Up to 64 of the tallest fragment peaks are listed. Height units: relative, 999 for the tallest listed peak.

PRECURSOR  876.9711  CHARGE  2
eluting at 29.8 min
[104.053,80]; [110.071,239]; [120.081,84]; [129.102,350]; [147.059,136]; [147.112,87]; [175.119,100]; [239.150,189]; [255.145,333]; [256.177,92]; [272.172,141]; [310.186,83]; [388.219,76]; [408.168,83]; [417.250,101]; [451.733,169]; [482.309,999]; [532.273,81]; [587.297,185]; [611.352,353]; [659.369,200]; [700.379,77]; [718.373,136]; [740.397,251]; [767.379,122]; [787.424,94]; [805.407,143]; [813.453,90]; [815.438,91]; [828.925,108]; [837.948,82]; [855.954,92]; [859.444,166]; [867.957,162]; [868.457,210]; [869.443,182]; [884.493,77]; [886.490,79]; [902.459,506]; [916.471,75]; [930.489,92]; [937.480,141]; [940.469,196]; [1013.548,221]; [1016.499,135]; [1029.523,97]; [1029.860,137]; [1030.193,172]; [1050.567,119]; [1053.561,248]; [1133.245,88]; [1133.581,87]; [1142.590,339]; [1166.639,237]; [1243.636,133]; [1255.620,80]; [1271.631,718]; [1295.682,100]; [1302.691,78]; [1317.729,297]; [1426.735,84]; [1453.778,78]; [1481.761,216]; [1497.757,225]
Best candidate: VRAMEILAEEEPLPR
Estimated confidence: very strong
Alternatives: nothing close
Chemical formula: C76H129N21O24S; Theoretical neutral mass: 1751.9240 Da; Mass error: +2.1 ppm; Matched intensity: 57%; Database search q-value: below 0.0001; Protein: Anthranilate synthase (Amuc_1531, B2ULG5); Location: 373-387; Taxon: Akkermansia muciniphila; Observed mass: 1751.928 Da
Matched peaks:
482.309 → y4
1271.631 → b11
611.352 → y5
1142.590 → b10
255.145 → y2-NH3
740.397 → y6
1053.561 → y9
1166.639 → y10
1497.757 → y13
1013.548 → b9
1481.761 → b13
868.457 → prec-NH3++
940.469 → y8
239.150 → b2-NH3
587.297 → b5
869.443 → y7
867.957 → prec-H2O++
272.172 → y2
1243.636 → a11
1295.682 → y11
175.119 → y1
256.177 → b2
813.453 → b7
1426.735 → y12
310.186 → b3-NH3
104.053 → immonium M
1453.778 → a13
700.379 → b6
884.493 → b8
Probably mixed in: MDTSLKLHGLVAAVHTPFKADGSLNPSSVDAQAK/4 at m/z 877.21, with y1 147.112, y5 532.273, y7 718.373, y8 805.407, y9 902.459, y10 1016.499

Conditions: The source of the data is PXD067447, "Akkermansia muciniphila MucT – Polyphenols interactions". Sample species: Akkermansia muciniphila ATCC BAA-835. The sample: strain: MucT (ATCC BAA-835); material: cells; medium: basal medium; treatment: vehicle control; time: 21 h. Protein cleavage by trypsin. MS2 spectra: HCD, acquired on Orbitrap Exploris 480.